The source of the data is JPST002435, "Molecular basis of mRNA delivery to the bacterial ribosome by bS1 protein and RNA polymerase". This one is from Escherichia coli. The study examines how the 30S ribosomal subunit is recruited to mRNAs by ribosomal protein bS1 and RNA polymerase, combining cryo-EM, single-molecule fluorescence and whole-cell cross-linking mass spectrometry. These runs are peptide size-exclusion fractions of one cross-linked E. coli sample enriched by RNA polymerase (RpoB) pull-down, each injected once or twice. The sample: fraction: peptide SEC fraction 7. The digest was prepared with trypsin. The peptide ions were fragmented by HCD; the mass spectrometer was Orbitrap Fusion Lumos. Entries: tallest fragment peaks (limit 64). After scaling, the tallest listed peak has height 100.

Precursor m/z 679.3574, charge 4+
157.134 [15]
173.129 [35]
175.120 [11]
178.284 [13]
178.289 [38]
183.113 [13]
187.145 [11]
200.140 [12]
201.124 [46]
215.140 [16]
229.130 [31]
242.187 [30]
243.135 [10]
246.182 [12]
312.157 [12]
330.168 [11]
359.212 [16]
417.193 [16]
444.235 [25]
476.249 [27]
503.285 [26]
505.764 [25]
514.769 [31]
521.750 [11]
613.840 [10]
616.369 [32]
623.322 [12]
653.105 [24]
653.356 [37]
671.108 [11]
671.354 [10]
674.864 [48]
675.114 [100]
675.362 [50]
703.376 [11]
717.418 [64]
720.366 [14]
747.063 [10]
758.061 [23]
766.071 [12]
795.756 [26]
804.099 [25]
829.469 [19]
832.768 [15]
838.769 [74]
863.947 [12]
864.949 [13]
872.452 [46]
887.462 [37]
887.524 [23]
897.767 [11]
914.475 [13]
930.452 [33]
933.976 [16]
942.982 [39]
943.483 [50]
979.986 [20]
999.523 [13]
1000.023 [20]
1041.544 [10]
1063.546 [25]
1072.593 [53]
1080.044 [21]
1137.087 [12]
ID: VTELLSLVGLGDKHDSYPSNLSGGQK
Posterior probability: 90%
Molecular formula: C118H192N32O41
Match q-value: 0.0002
Protein match: Methionine import ATP-binding protein MetN (metN, P63356)
Location: 121-146
Identified fragments: 173.129 = a2, 183.113 = b2-H2O, 201.124 = b2, 312.157 = b3-H2O, 330.168 = b3, 444.235 = y9^2, 476.249 = y5, 671.354 = b19^3, 703.376 = y7, 720.366 = y21^3, 747.063 = b21^3, 758.061 = y22^3, 795.756 = y23^3, 838.769 = y24^3, 872.452 = y25^3, 887.462 = y9, 914.475 = b17^2, 930.452 = y18^2, 979.986 = y19^2, 1063.546 = b20^2, 1080.044 = y21^2